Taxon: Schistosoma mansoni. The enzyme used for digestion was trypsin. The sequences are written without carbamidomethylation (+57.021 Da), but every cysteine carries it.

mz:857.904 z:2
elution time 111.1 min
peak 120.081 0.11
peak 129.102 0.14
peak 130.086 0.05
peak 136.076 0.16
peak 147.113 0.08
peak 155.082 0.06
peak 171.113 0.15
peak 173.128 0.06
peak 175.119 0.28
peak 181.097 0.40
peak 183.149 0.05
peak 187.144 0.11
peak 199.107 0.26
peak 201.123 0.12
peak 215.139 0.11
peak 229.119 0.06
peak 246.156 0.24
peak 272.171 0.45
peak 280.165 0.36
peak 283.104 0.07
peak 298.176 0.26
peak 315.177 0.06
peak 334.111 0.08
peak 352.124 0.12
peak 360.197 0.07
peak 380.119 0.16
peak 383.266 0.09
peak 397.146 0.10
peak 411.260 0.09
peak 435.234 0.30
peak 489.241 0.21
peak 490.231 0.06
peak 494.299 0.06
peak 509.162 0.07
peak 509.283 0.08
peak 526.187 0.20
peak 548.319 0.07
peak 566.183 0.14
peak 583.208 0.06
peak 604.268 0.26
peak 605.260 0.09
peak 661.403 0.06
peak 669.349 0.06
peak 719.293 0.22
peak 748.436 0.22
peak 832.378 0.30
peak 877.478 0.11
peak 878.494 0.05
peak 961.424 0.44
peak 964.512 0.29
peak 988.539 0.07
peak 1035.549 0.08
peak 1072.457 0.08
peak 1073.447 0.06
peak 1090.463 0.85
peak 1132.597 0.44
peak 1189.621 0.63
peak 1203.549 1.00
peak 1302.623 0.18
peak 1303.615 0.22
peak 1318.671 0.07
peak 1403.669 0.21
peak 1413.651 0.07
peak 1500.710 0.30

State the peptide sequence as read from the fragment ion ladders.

Given a precursor m/z of 857.904 and a charge of 2+, the neutral mass equals 1713.793 Da.

y ladder, starting at 19.018 for water plus a proton, read from the C-terminus:
y1 175.119: +156.101 = R
y2 272.171: +97.052 = P
y3 435.234: +163.063 = Y
y4 548.319: +113.085 = L/I
y5 661.403: +113.084 = L/I
y6 748.436: +87.033 = S
y7 877.478: +129.042 = E
y8 964.512: +87.034 = S
y9 1035.549: +71.037 = A
y10 1132.597: +97.048 = P
y11 1189.621: +57.024 = G
y12 1318.671: +129.050 = E
What is left from the last y ion to MH+: 396.13 = unidentified residues

b series (read from the N-terminus; start 1.007, a proton):
b ion 283.104: +282.097 = unidentified residues
b ion 397.146: +114.042 = N
b ion 526.187: +129.041 = E
b ion 583.208: +57.021 = G

Result: <282.097>NEGPASESLLYPR, incomplete where a mass is shown. Read L as L or I.

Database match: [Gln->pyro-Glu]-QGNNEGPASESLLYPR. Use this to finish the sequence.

The gap of 282.097 is [Gln->pyro-Glu]-QGN, calculated 282.096.
Calculated mass 1713.796 Da; observed 1713.793 Da.

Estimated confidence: 99%
What each peak is:
| m/z | ion |
|---|---|
| 175.12 | y1 |
| 272.17 | y2 |
| 435.23 | y3 |
| 548.32 | y4 |
| 661.40 | y5 |
| 748.44 | y6 |
| 877.48 | y7 |
| 964.51 | y8 |
| 1035.55 | y9 |
| 1132.60 | y10 |
| 1189.62 | y11 |
| 1318.67 | y12 |
| 283.10 | b3 |
| 397.15 | b4 |
| 526.19 | b5 |
| 583.21 | b6 |
| 380.12 | b4-NH3 |
| 509.16 | b5-NH3 |
| 566.18 | b6-NH3 |
| 136.08 | Imm-Y |